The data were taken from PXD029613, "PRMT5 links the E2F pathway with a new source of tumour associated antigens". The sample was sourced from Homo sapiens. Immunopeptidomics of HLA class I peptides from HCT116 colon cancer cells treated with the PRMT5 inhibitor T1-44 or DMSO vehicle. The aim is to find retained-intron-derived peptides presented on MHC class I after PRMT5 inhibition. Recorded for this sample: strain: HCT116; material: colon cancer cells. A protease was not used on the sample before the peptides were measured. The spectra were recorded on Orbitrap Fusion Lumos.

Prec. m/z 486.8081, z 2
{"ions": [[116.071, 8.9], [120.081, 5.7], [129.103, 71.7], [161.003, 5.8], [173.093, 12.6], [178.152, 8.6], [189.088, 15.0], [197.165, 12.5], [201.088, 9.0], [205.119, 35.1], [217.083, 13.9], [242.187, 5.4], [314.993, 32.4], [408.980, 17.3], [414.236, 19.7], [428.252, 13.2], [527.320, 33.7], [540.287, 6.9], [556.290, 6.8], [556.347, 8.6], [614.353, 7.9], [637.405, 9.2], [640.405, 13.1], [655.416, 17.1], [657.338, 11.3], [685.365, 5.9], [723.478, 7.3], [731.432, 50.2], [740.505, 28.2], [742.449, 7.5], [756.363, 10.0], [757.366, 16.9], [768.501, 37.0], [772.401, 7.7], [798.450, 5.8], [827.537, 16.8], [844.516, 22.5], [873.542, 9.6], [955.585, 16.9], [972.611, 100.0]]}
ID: KIADKVLSV
Confidence: 75%
Other possibilities: KLGKEVLVS 20%
Measured neutral mass: 971.602 Da
Peak assignments, taking the likeliest candidate: 205.119 = y(2)+; 242.187 = b(2)+; 414.236 = int ADKV; 428.252 = b(4)+; 556.347 = b(5)+; 637.405 = b(6)-H2O+; 655.416 = b(6)+; 731.432 = y(7)+; 740.505 = a(7)+; 768.501 = b(7)+; 844.516 = y(8)+; 972.611 = precursor+